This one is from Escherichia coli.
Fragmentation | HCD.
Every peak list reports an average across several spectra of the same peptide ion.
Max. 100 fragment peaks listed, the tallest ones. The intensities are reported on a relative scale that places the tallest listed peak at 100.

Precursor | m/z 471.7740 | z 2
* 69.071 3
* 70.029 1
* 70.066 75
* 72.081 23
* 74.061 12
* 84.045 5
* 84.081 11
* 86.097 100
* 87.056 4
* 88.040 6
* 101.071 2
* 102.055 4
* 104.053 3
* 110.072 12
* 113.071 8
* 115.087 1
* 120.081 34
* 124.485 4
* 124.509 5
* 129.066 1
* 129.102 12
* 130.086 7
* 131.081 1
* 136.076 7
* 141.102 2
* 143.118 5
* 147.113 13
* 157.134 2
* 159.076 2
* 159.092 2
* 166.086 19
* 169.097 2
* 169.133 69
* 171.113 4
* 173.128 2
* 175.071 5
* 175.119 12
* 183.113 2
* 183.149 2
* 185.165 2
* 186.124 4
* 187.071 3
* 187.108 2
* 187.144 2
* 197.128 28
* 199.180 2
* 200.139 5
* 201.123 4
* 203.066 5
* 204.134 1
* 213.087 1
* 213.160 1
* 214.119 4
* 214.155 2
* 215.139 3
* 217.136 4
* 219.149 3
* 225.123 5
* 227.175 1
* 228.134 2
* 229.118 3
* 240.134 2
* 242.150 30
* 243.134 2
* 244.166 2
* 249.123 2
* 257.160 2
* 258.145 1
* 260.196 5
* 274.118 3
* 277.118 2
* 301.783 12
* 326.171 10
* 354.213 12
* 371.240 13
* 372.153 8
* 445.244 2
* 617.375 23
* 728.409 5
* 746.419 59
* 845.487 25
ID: PVEFVPVR, 99%
Formula: C45H71N11O11
Theoretical neutral mass: 941.5335 Da
Intensity explained: 52%
Bond coverage: 5 of 7
Order not shown by the fragments: F4-V5, P6-V7
Fragment ions:
m/z 70.066: P immonium
m/z 72.081: V immonium
m/z 84.045: E-H2O immonium
m/z 102.055: E immonium
m/z 120.081: F immonium
m/z 169.133: a2
m/z 175.119: y1
m/z 197.128: b2
m/z 201.123: internal-VE-CO
m/z 229.118: internal-VE
m/z 249.123: internal-EF-CO
m/z 257.160: y2-NH3
m/z 277.118: internal-EF
m/z 326.171: b3
m/z 354.213: y3-NH3
m/z 371.240: y3
m/z 617.375: y5
m/z 728.409: y6-H2O
m/z 746.419: y6
m/z 845.487: y7